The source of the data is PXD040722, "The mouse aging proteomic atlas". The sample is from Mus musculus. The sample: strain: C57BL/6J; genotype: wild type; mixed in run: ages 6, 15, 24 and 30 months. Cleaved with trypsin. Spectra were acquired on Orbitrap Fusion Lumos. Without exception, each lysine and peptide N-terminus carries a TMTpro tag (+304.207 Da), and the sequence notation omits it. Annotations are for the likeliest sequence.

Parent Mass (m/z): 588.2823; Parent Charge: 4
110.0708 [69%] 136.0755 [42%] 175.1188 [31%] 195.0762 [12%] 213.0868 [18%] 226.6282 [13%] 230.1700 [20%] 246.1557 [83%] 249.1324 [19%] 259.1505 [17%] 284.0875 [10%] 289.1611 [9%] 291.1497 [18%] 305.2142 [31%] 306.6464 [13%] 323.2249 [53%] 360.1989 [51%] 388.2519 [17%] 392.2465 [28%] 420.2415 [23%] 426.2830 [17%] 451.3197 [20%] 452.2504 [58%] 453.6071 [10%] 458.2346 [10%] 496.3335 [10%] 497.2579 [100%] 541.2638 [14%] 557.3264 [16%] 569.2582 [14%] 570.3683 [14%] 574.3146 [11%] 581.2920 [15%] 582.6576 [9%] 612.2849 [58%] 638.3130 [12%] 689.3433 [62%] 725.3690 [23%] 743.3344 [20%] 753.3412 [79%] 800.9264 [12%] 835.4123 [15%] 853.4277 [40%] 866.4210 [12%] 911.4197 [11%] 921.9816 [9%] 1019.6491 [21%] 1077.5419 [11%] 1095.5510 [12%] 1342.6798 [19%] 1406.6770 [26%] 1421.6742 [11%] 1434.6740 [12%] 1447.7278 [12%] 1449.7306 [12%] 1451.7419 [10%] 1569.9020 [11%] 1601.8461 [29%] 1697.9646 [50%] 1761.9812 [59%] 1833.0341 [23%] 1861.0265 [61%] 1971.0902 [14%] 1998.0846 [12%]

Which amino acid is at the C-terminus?
It is arginine (R).

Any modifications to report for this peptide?
Yes - oxidation on M1 and oxidation on M8.

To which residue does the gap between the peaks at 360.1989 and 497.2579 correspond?
The interval measures 137.0590 and matches histidine (H), residue mass 137.0589.

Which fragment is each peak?
  175.1188 y1
  289.1611 y2
  360.1989 y3
  497.2579 y4
  249.1324 y4^2+
  452.2504 b1
  581.2920 b2
  638.3130 b3
  753.3412 b4
  866.4210 b5
  835.4123 y7-NH3
  1077.5419 y9-NH3
  574.3146 b3-CH4SO
  689.3433 b4-CH4SO
  1434.6740 b10-CH4SO
  110.0708 immonium H
  305.2142 intact tag

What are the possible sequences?
M(ox)EGDLNEM(ox)EIQLNHANR [very strong]

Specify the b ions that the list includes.
b1, b2, b3, b4 and b5.

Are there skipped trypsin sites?
No site was missed.

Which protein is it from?
Myosin-4 (Myh4, Q5SX39), residues 1622 to 1638; the same sequence is also encoded elsewhere (other genes: 1).